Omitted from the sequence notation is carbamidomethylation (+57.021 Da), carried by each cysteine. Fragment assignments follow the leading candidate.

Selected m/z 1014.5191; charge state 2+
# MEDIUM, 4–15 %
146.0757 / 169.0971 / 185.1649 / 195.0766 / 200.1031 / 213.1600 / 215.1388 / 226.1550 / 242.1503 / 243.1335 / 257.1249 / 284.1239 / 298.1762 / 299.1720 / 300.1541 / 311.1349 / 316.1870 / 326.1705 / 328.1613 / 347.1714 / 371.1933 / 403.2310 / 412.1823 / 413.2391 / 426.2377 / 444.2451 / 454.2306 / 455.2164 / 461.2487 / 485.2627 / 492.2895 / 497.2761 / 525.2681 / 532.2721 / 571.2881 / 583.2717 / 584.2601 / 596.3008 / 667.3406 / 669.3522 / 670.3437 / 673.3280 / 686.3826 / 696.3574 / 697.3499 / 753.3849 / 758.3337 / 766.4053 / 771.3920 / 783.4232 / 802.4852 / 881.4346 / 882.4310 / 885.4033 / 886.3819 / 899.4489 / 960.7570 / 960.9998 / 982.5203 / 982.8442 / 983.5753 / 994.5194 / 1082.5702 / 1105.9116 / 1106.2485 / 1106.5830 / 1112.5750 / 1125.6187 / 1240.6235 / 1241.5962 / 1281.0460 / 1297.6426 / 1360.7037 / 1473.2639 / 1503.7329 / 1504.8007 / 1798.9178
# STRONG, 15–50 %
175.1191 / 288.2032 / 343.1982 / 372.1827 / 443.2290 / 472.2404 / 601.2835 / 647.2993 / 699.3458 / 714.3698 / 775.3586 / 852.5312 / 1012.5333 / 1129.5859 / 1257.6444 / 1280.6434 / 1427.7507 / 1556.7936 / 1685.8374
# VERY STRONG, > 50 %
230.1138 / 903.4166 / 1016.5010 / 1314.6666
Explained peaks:
175.1191,y1 +R
288.2032,y2 +L
403.2310,y3 +D
532.2721,y4 +E
647.2993,y5 +D
775.3586,y6 +Q
903.4166,y7 +Q
1016.5010,y8 +L
1129.5859,y9 +L
1257.6444,y10 +Q
1314.6666,y11 +G
1427.7507,y12 +L
1556.7936,y13 +E
1685.8374,y14 +E
1798.9178,y15 +L
230.1138,b2 +TQ
343.1982,b3 +L
472.2404,b4 +E
601.2835,b5 +E
714.3698,b6 +L
771.3920,b7 +G
899.4489,b8 +Q
1012.5333,b9 +L
1125.6187,b10 +L
758.3337,y6-NH3
885.4033,y7-H2O
1240.6235,y10-NH3
1297.6426,y11-NH3
326.1705,b3-NH3
454.2306,b4-H2O
455.2164,b4-NH3
583.2717,b5-H2O
584.2601,b5-NH3
696.3574,b6-H2O
753.3849,b7-H2O
881.4346,b8-H2O
994.5194,b9-H2O
444.2451,a4
215.1388,int. LE-CO
242.1503,int. QL
243.1335,int. LE
257.1249,int. QQ
299.1720,int. LGQ
300.1541,int. ELG
371.1933,int. QLE
485.2627,int. LEEL
882.4310,b8-H2O iso1
Best candidate: TQLEELGQLLQQDEDLR
How sure: very strong
Alternative assignments: none in contention
Theoretical neutral mass: 2027.0171 Da | Precursor error: +3.2 ppm | Intensity explained: 65% | Backbone bonds with an ion: 15 of 16 | Order not fixed by the main ion series: T1-Q2

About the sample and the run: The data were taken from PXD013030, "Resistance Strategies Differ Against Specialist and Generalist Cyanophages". The sample: organism: Synechococcus; treatment: cyanophage infection. Protease: trypsin. The fragmentation method was HCD, and the measurements were made on Q Exactive.